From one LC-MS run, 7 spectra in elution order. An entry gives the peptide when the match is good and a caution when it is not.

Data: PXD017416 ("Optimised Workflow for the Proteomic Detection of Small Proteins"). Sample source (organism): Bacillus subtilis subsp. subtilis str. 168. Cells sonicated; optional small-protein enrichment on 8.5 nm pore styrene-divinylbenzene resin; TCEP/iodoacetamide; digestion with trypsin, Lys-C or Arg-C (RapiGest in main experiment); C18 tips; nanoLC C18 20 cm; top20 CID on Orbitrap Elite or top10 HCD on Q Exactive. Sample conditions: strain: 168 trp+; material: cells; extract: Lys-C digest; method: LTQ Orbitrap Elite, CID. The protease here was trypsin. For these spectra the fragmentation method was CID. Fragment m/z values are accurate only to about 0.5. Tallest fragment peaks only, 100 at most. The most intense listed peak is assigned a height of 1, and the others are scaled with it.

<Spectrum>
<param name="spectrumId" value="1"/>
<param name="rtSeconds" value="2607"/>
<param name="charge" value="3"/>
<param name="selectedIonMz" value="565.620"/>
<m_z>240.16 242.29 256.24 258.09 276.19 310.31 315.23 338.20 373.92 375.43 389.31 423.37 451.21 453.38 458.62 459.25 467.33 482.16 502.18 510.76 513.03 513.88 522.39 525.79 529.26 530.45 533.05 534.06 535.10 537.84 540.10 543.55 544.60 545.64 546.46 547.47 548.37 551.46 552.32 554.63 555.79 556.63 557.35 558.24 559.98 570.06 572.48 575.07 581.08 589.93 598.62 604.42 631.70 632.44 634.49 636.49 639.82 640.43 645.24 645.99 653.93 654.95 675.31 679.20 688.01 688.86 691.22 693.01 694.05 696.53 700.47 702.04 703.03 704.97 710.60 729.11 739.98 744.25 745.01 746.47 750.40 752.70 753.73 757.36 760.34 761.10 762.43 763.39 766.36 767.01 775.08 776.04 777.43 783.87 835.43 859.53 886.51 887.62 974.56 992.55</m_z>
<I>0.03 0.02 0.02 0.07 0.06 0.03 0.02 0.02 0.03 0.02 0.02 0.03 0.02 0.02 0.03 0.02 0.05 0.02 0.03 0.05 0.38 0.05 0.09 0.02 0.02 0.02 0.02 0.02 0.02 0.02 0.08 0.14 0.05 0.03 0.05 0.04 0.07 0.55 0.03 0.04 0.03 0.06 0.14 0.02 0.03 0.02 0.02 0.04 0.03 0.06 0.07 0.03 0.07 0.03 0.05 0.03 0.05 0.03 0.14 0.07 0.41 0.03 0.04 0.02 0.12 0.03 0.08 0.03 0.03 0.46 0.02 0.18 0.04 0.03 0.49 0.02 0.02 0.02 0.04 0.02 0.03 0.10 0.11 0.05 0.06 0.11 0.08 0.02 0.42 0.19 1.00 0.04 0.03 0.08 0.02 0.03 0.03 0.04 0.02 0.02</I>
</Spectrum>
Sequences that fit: {"[Carbamyl]-DRLEGYRSASQIEK": "80%"}
Precursor neutral mass: 1693.838 Da
What each peak is: b13++ at 775.08, b12++ at 710.60, b13-H2O++ or b13-NH3++ at 766.36, b11++ at 653.93, y13+++ at 513.03, b11-H2O++ or b11-NH3++ at 645.24, b4 at 557.35, y7 at 762.43, y2 at 276.19, y6 at 675.31, y5 at 604.42, b6 at 777.43, b4 M+1 at 558.24, y7 M+1 at 763.39

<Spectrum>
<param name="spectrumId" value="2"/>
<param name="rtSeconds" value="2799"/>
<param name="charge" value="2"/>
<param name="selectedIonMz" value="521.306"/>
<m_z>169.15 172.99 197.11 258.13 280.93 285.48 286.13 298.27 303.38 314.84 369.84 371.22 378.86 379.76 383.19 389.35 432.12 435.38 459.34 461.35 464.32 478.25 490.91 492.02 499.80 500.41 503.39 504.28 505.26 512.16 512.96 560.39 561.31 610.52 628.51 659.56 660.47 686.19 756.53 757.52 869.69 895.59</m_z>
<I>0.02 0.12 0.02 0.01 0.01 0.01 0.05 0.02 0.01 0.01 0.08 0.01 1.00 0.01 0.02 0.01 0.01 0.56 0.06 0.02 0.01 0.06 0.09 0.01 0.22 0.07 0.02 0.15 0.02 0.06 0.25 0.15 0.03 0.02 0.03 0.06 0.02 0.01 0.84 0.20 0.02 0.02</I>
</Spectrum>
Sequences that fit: {"[Carbamyl]-EIPVTGVRK": "85%"}
Matched intensity: 72%
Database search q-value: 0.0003
Precursor neutral mass: 1040.597 Da
Order not shown by the fragments: G6-K9
What each peak is: y7++ at 378.86, y7 at 756.53, y8++ at 435.38, y7 M+1 at 757.52, y5 at 560.39, b1 at 172.99, y7-H2O++ at 369.84, y6 at 659.56, y4 at 459.34, b2 at 286.13, y5 M+1 at 561.31, b3 at 383.19, y6 M+1 at 660.47

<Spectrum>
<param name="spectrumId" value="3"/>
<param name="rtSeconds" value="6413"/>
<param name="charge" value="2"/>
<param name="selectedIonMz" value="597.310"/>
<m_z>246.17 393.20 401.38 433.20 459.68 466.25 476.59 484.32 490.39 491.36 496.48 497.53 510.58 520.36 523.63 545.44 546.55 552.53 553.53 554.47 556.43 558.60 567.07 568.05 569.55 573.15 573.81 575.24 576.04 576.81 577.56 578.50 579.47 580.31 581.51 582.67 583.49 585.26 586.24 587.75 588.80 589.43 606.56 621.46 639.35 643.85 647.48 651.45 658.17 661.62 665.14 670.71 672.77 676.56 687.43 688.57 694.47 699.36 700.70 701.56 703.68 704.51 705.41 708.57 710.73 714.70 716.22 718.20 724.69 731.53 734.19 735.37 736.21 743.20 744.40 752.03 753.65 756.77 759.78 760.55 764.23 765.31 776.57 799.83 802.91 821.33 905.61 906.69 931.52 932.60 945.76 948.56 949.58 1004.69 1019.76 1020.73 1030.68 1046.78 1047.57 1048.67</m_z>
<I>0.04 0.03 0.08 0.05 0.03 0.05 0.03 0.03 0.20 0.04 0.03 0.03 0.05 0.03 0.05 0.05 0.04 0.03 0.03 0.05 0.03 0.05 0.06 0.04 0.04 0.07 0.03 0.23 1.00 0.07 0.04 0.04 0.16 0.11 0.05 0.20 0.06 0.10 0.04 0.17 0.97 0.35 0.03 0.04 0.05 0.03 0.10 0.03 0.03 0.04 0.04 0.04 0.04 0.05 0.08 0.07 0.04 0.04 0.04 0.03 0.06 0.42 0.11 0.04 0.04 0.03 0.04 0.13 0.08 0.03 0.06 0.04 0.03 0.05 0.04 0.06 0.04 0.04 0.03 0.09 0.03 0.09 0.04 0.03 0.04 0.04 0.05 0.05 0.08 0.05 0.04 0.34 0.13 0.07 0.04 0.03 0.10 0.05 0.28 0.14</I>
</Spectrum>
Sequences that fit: {"[Carbamyl]-LREMMPFVK": "70%"}
Precursor neutral mass: 1192.605 Da
What each peak is: p-H2O++ at 588.80, b5 at 704.51, b7 at 948.56, b8 at 1047.57, y4 at 490.39, b8 M+1 at 1048.67, b7 M+1 at 949.58, b5 M+1 at 705.41, b8-NH3 at 1030.68, b6++ at 401.38, b7-NH3 at 931.52, b5-NH3 at 687.43, b7-NH3 M+1 at 932.60, y2 at 246.17, y5 at 621.46, y4 M+1 at 491.36, b4-NH3 at 556.43, y3 at 393.20

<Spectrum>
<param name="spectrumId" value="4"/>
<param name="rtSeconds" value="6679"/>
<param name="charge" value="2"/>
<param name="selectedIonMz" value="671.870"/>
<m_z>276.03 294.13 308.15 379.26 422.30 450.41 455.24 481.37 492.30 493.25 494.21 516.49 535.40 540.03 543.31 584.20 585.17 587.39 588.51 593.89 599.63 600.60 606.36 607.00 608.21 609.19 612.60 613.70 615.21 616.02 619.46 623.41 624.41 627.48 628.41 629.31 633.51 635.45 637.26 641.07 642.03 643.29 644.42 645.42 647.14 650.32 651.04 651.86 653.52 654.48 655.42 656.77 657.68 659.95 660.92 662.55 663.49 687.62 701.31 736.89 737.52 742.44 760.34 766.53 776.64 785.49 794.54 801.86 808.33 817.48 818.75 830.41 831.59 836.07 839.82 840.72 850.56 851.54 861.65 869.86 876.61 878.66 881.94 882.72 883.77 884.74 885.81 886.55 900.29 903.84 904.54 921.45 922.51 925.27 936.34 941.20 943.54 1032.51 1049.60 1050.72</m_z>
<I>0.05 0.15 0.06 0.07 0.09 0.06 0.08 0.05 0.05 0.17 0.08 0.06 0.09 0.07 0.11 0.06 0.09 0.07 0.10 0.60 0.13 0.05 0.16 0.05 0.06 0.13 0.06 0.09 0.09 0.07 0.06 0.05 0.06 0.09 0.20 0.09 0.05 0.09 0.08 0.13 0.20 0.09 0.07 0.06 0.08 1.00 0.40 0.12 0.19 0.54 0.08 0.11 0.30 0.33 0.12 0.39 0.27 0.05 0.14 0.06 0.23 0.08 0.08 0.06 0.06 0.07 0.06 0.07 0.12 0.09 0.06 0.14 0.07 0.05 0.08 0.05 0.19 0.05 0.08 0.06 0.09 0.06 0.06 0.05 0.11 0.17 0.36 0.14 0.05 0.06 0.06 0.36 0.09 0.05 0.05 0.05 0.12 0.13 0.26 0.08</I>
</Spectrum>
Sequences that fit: {"[Carbamyl]-IHQAIAMIQFK": "90%"}
Matched intensity: 24%
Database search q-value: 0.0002
Precursor neutral mass: 1341.725 Da
Order not shown by the fragments: H2-Q3, A6-M7, I8-K11
What each peak is: y10++ at 593.89, p-H2O++ at 662.55, y8 at 921.45, y9 or b9 at 1049.60, y6 at 737.52, y7 at 850.56, b4 at 493.25, b5 at 606.36, b2 or y2 at 294.13, b9-NH3 at 1032.51, b7 at 808.33, y3 or b3 at 422.30, y8 M+1 at 922.51, y4 at 535.40, y7 M+1 at 851.54

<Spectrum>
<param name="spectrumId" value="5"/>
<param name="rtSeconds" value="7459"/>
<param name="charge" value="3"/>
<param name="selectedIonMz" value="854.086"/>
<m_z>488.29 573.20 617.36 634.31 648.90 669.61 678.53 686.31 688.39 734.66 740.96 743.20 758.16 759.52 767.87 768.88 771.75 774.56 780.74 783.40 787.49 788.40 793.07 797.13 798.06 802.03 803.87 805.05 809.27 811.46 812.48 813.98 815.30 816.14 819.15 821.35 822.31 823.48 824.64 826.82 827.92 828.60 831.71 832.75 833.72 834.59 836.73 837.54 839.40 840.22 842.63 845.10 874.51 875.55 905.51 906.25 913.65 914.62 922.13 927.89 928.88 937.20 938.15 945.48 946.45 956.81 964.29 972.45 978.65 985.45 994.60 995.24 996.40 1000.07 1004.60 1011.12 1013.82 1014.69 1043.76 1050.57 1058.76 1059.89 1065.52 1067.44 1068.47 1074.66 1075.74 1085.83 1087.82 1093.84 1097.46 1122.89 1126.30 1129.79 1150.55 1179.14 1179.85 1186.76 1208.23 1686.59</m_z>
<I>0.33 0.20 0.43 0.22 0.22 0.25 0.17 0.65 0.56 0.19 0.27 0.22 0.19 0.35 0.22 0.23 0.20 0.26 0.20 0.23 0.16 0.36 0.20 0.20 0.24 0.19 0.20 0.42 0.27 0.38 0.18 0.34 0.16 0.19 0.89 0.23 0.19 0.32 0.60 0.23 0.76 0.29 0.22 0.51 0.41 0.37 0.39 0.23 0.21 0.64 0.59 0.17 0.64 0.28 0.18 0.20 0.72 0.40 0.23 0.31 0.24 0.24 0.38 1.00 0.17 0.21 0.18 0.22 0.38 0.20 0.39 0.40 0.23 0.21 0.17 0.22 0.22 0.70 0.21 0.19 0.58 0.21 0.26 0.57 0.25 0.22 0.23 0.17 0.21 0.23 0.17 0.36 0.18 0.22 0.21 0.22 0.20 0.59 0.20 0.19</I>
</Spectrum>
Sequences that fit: {"[Carbamyl]-SADQQLQVTATTSQIADAAENIGGK": "45%"}
Precursor neutral mass: 2559.236 Da
What each peak is: y10 at 945.48, b8 at 913.65, b9 at 1014.69, b6 at 686.31, y9 at 874.51, y17++ at 824.64, y12 or b11 at 1186.76, y11 or y21++ at 1058.76, y7 at 688.39, y6 at 617.36, b8 M+1 at 914.62, y20++ at 994.60, y19++ at 938.15, y22++ at 1122.89, y8 at 759.52, y5 at 488.29, y9 M+1 at 875.55, b18++ at 937.20, b14-H2O++ at 743.20, b23++ at 1179.14, b5 at 573.20, y10 M+1 at 946.45

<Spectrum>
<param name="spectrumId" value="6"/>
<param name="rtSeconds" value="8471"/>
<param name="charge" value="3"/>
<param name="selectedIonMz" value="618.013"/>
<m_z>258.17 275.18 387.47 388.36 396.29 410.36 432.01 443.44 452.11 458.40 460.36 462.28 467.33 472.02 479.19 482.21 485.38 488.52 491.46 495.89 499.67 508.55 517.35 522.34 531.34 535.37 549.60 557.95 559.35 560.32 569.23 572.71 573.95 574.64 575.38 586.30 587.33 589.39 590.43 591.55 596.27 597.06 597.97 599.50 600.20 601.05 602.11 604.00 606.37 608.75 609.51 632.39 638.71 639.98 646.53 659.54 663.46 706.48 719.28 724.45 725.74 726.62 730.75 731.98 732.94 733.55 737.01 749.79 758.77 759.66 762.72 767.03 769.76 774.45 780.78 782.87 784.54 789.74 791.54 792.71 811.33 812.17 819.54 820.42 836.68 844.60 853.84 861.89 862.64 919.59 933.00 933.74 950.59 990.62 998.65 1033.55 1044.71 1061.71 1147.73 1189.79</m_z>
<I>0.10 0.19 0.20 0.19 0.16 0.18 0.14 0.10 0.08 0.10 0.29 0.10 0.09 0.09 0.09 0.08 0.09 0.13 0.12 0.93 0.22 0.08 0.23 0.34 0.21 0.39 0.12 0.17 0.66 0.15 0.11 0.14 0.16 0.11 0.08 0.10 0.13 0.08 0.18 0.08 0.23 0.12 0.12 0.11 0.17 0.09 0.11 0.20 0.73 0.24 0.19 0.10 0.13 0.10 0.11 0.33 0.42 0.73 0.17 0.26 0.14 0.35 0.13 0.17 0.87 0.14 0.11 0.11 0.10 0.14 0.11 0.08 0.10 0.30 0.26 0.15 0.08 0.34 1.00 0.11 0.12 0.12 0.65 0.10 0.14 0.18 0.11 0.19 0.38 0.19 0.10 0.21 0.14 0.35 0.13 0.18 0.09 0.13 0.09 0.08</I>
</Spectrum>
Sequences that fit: {"[Carbamyl]-RFLVFLNGAQQFIQK": "65%"}
Precursor neutral mass: 1851.017 Da
What each peak is: y6 at 791.54, b8++ at 495.89, b12++ at 732.94, b5 at 706.48, b4 at 559.35, b6 at 819.54, y5 at 663.46, y4 at 535.37, y7 at 862.64, b8 at 990.62, b9-H2O++ at 522.34, b13++ at 789.74, b11++ at 659.54, y6-NH3 at 774.45, b3 or y8++ at 460.36, y9++ or y4-H2O at 517.35, y8 at 919.59, y2 at 275.18, y3 at 388.36, b6++ at 410.36, y9 at 1033.55, y10++ at 573.95, b4 M+1 at 560.32, y7++ at 432.01, b9 at 1061.71, y6 M+1 at 792.71, y2-NH3 at 258.17, b6 M+1 at 820.42, b7++ at 467.33, b10 at 1189.79

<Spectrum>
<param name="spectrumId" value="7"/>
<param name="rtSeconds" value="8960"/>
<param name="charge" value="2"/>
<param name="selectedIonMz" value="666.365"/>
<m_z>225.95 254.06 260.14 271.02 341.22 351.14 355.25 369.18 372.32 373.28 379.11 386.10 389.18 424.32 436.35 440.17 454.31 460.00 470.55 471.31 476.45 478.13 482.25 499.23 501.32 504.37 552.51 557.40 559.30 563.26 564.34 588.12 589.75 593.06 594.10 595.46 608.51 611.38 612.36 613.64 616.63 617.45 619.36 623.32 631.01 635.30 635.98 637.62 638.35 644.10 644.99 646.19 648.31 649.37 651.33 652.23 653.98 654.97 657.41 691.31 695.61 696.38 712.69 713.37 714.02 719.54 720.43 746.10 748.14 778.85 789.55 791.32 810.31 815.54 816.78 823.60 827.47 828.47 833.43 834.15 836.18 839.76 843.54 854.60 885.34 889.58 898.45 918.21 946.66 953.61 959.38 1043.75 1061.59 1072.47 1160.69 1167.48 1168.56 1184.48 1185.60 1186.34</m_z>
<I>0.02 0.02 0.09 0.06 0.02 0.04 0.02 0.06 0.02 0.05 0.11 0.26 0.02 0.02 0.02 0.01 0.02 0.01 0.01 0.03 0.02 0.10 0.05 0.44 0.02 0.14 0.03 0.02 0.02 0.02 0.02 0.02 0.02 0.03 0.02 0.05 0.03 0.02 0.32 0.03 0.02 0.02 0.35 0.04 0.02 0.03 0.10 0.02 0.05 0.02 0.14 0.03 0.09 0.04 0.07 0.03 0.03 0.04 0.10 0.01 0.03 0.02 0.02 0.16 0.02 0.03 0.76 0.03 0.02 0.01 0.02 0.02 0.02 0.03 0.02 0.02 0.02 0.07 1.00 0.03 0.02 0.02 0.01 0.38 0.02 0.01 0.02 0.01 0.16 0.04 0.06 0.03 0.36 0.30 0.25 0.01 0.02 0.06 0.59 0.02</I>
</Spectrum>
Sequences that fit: {"[Carbamyl]-QVDIITDMLIK": "90%"}
Matched intensity: 69%
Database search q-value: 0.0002
Precursor neutral mass: 1330.715 Da
Order not shown by the fragments: none
What each peak is: y7 at 833.43, y6 at 720.43, b10 at 1185.60, b4 at 499.23, y9 at 1061.59, y5 at 619.36, b5 at 612.36, b9 at 1072.47, b3 at 386.10, y10 at 1160.69, b6 at 713.37, y8 at 946.66, y4 at 504.37, p-H2O++ at 657.41, y2 at 260.14, b7 at 828.47, b2 at 271.02, b3-NH3 at 369.18, b8 at 959.38, b4-NH3 at 482.25, y3 at 373.28, a4 at 471.31, y7-H2O at 815.54, b2-NH3 at 254.06